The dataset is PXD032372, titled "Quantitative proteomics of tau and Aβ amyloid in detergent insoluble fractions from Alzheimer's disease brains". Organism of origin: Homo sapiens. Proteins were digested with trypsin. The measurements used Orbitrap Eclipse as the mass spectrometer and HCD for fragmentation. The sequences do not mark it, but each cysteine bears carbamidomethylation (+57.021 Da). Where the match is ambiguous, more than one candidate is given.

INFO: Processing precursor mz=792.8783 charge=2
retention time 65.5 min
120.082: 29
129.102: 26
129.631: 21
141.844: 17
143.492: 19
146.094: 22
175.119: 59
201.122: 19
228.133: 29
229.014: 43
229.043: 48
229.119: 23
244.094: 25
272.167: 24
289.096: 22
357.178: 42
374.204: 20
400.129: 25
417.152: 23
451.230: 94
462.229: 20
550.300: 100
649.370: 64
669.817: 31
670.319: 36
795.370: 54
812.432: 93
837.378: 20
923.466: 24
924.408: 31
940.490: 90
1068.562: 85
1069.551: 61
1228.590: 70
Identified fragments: [(550.300, "y4"), (451.230, "y3"), (812.432, "y6"), (940.490, "y7"), (1068.562, "y8"), (1228.590, "y9"), (649.370, "y5"), (175.119, "y1"), (357.178, "b3"), (670.319, "y10-NH3++"), (669.817, "y10-H2O++"), (120.082, "imm. F"), (244.094, "internal DQ"), (923.466, "y7-NH3"), (229.119, "b2"), (289.096, "internal QC"), (201.122, "a2")]
Ranking:
- LDQCQQYVVFER (secure, 99%)
Elemental formula: C69H105N19O22S
Monoisotopic mass: 1583.7402 Da
Neutral mass: 1583.742 Da
Order taken from the database: L1-D2, F10-E11